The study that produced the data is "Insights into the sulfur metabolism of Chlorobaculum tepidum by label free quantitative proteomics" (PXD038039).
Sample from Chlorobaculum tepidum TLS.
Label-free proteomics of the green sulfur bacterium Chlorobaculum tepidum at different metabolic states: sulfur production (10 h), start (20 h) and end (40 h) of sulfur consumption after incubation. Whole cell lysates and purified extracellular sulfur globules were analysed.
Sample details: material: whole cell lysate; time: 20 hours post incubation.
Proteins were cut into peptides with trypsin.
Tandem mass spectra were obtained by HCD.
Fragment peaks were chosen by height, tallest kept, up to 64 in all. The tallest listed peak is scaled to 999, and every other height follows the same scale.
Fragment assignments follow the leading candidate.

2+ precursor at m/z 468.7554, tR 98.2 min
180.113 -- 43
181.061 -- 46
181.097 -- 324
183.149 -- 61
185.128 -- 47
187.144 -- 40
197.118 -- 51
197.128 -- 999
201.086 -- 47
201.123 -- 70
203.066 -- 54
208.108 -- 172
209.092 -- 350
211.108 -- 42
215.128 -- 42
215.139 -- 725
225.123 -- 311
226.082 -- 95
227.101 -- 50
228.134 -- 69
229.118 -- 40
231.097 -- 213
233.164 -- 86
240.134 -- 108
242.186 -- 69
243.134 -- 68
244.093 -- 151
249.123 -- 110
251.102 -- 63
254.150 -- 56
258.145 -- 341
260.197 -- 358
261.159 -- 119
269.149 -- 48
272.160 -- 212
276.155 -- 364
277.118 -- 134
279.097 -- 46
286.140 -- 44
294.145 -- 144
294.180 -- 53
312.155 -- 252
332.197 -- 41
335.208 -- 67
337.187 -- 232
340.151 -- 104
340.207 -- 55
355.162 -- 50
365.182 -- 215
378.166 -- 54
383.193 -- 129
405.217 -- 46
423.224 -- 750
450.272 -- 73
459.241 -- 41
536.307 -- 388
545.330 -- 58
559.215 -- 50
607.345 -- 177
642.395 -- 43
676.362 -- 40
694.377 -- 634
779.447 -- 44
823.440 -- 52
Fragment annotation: 276.155 = y2; 423.224 = y3; 536.307 = y4; 607.345 = y5; 694.377 = y6; 243.134 = b2; 258.145 = y2-H2O; 405.217 = y3-H2O; 676.362 = y6-H2O; 225.123 = b2-H2O; 312.155 = b3-H2O; 383.193 = b4-H2O; 215.139 = a2; 185.128 = int(AI); 201.123 = int(LS); 233.164 = int(IF-CO); 249.123 = int(FE-CO); 254.150 = int(LSA-H2O); 261.159 = int(IF); 272.160 = int(LSA); 277.118 = int(FE); 332.197 = int(AIF)
Peptide call: ELSAIFEK
Probability: 0.99
Competing matches: -
Mods: none
Chemical formula: C43H69N9O14
Monoisotopic mass: 935.4964 Da
Error: -0.2 ppm
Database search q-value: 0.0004
Species: Chlorobaculum tepidum
Observed mass: 935.496 Da
Order not fixed by the main ion series: E1-L2, E7-K8